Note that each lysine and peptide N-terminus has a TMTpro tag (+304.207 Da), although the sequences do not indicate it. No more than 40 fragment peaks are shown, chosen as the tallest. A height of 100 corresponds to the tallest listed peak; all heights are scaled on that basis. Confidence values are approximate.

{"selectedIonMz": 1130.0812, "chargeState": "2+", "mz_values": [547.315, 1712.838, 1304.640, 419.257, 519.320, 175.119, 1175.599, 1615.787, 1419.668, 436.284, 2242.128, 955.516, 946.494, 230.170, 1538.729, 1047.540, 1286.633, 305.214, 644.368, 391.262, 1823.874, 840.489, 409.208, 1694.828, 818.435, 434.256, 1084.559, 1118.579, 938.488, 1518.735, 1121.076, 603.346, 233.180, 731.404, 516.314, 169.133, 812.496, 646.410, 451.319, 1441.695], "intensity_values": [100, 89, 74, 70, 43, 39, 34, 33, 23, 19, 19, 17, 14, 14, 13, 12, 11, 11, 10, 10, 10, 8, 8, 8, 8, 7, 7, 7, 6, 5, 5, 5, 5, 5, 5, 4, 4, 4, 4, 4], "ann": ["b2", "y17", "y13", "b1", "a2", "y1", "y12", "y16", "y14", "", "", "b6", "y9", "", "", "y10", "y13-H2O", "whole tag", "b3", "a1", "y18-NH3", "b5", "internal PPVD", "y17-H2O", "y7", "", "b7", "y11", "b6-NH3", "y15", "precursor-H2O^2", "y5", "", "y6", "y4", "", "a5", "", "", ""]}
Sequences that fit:
  NQPPVDEGATGASQSLLDR: 99%
Theoretical neutral mass: 2258.1463 Da; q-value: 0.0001; Protein match: Syndecan-1 (Sdc1, P18828); Position in protein: 232-250; Species: Mus musculus; Order not fixed by the main ion series: G11-A12, L16-D18

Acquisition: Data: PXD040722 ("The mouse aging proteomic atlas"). In terms of species, the sample is from Mus musculus. The sample: strain: C57BL/6J; genotype: wild type; mixed in run: ages 6, 15, 24 and 30 months. The proteins had been digested by trypsin. Acquisition instrument: Orbitrap Fusion Lumos.